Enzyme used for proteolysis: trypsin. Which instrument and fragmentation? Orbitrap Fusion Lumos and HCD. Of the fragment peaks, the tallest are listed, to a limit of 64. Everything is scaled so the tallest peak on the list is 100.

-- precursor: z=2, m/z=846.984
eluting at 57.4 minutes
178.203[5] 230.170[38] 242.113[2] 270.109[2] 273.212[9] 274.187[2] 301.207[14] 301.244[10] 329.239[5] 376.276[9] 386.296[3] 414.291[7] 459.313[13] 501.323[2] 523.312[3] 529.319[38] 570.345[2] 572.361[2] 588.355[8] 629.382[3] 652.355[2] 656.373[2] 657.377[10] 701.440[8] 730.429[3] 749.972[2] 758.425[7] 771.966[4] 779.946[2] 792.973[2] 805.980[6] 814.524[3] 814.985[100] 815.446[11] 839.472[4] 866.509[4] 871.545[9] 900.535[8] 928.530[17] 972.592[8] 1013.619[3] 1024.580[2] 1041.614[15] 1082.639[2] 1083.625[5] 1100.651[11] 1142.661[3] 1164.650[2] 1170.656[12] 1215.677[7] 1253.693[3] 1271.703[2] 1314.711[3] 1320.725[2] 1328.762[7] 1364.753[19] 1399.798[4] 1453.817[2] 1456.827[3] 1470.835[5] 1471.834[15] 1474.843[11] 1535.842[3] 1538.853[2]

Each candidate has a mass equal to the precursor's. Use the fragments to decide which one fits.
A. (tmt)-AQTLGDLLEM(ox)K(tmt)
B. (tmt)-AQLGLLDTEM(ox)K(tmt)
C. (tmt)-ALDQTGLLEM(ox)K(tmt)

Option: C; peptide: (tmt)-ALDQTGLLEM(ox)K(tmt). Matched b and y fragment ions: 8 for A, 6 for B and 13 for C.

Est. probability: 0.99
Interpreted peaks: whole tag at 230.170; a1 at 273.212; b1 at 301.207; y1 at 376.276; a2 at 386.296; b2 at 414.291; y2-CH4SO at 459.313; a3 at 501.323; y2 at 523.312; b3 at 529.319; y3-CH4SO at 588.355; a4 at 629.382; y3 at 652.355; b4 at 657.377; y4-CH4SO at 701.440; a5 at 730.429; b5 at 758.425; y5-CH4SO at 814.524; precursor-CH4SO 2+ at 814.985; b6 at 815.446; y6-CH4SO at 871.545; a7 at 900.535; b7 at 928.530; y7-CH4SO at 972.592; a8 at 1013.619; b8-NH3 at 1024.580; b8 at 1041.614; y8-CH4SO at 1100.651; a9 at 1142.661; y8 at 1164.650; b9 at 1170.656; y9-CH4SO at 1215.677; b10-CH4SO at 1253.693; y10-CH4SO at 1328.762